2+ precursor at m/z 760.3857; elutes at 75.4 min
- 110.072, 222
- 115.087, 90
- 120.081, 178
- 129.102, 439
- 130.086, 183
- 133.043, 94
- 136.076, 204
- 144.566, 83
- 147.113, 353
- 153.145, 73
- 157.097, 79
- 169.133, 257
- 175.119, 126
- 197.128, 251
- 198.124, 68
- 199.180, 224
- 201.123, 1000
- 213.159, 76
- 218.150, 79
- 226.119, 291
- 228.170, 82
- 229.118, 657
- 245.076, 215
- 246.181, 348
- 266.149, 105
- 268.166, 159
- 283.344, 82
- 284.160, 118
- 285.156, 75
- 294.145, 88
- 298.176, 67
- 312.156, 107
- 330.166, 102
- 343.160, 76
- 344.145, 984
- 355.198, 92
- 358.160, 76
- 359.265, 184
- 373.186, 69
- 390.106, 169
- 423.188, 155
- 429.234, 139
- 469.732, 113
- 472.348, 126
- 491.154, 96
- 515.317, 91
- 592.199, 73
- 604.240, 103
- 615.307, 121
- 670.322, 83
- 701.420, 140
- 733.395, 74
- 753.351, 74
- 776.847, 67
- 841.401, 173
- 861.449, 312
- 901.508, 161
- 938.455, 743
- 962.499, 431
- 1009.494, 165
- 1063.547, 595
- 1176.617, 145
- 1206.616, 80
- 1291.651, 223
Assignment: VEDLTTC[+57.0215]NDLIVK (confidence 0.99)
Modifications: carbamidomethylation on C7
Monoisotopic mass: 1518.7600 Da
Error: -2.0 ppm
Matched intensity: 57%
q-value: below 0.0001
Protein match: Oxysterol-binding protein (LOC127355408, A0A8C4IFI7)
Residues: 150-162
Protein's organism: Dicentrarchus labrax
Neutral mass: 1518.757 Da
Peak identities:
- 110.072, 222 "none"
- 115.087, 90 "none"
- 120.081, 178 "none"
- 129.102, 439 "y1-H2O"
- 130.086, 183 "y1-NH3"
- 133.043, 94 "immonium C(cam)"
- 136.076, 204 "none"
- 144.566, 83 "none"
- 147.113, 353 "y1"
- 153.145, 73 "none"
- 157.097, 79 "none"
- 169.133, 257 "none"
- 175.119, 126 "none"
- 197.128, 251 "none"
- 198.124, 68 "none"
- 199.180, 224 "none"
- 201.123, 1000 "a2"
- 213.159, 76 "int(IV)"
- 218.150, 79 "none"
- 226.119, 291 "none"
- 228.170, 82 "y2-H2O"
- 229.118, 657 "b2"
- 245.076, 215 "int(ED)"
- 246.181, 348 "y2"
- 266.149, 105 "none"
- 268.166, 159 "none"
- 283.344, 82 "none"
- 284.160, 118 "none"
- 285.156, 75 "none"
- 294.145, 88 "none"
- 298.176, 67 "none"
- 312.156, 107 "int(DLT-H2O)"
- 330.166, 102 "int(DLT)"
- 343.160, 76 "int(NDL)"
- 344.145, 984 "b3"
- 355.198, 92 "none"
- 358.160, 76 "int(EDL)"
- 359.265, 184 "y3"
- 373.186, 69 "none"
- 390.106, 169 "int(C[+57.0215]ND)"
- 423.188, 155 "none"
- 429.234, 139 "none"
- 469.732, 113 "none"
- 472.348, 126 "y4"
- 491.154, 96 "int(TC[+57.0215]ND)"
- 515.317, 91 "none"
- 592.199, 73 "none"
- 604.240, 103 "none"
- 615.307, 121 "none"
- 670.322, 83 "none"
- 701.420, 140 "y6"
- 733.395, 74 "none"
- 753.351, 74 "none"
- 776.847, 67 "none"
- 841.401, 173 "none"
- 861.449, 312 "y7"
- 901.508, 161 "none"
- 938.455, 743 "none"
- 962.499, 431 "y8"
- 1009.494, 165 "none"
- 1063.547, 595 "y9"
- 1176.617, 145 "y10"
- 1206.616, 80 "none"
- 1291.651, 223 "y11"

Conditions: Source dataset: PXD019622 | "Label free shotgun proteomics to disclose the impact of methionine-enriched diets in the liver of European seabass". The origin of the sample is Dicentrarchus labrax. Recorded for this sample: material: liver; time: 85 days of feeding. The digest was prepared with trypsin. The spectra were recorded on Q Exactive.